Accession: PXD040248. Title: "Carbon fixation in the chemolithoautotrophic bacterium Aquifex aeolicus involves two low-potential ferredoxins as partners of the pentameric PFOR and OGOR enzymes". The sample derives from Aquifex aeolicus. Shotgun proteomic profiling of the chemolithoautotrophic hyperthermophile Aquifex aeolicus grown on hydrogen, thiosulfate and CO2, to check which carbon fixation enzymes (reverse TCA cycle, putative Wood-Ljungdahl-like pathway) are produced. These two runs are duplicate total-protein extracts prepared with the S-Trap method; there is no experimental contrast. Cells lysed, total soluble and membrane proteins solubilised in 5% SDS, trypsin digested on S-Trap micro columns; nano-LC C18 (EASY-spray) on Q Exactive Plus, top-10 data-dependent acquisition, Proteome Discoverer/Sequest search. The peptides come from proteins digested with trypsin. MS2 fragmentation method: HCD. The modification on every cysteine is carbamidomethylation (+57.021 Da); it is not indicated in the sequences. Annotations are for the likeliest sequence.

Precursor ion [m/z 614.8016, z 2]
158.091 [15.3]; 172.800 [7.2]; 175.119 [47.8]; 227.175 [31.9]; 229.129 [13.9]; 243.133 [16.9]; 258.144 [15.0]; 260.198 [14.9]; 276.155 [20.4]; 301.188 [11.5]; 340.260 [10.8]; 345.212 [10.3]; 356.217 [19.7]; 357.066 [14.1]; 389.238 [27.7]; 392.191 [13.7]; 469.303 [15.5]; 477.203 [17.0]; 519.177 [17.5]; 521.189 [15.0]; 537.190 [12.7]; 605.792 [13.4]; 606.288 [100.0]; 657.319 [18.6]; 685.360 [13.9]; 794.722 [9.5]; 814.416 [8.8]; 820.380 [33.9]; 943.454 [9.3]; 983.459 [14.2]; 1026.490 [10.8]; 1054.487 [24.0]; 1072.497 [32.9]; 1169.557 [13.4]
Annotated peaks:
606.288	precursor-NH3++
175.119	y1
820.380	b6
1072.497	y8
1054.487	b8
657.319	b5
243.133	EI internal
158.091	y1-NH3
983.459	b7
229.129	y2-NH3
685.360	y5
392.191	y3-NH3
605.792	precursor-H2O++
1026.490	a8
943.454	y7
814.416	y6
Rank 1: REEEIYYAR
Confidence: confident, 99%
Modified residues: none; Calculated monoisotopic mass: 1227.5884 Da; Bond coverage: 8 of 8; Protein: RNA polymerase sigma factor SigA (rpoD, O67464); Protein positions: 105-113; Protein's organism: Aquifex aeolicus; Neutral mass: 1227.589 Da; Order not shown by the fragments: none